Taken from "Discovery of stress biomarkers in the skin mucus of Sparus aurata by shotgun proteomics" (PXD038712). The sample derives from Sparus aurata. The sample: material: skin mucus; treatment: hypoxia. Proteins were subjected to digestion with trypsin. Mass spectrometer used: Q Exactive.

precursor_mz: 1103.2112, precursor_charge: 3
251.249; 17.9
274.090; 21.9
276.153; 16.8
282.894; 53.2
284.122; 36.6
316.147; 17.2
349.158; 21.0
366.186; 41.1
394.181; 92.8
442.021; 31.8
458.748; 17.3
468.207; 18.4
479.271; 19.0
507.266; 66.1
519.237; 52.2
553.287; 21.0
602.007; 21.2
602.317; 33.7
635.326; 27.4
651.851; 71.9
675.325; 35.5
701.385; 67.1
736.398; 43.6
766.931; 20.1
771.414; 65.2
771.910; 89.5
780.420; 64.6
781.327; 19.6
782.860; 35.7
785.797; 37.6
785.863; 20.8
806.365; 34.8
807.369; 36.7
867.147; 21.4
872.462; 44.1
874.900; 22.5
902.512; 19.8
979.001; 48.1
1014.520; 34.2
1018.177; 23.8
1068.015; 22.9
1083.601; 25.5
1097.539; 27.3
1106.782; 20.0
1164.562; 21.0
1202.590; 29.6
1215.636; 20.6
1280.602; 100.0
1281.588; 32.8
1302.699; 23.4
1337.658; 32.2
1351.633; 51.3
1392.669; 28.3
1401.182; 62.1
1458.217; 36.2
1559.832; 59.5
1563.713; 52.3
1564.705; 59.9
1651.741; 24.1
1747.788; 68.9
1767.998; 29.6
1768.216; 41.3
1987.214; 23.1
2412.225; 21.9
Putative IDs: not identified
Neutral mass: 3306.612 Da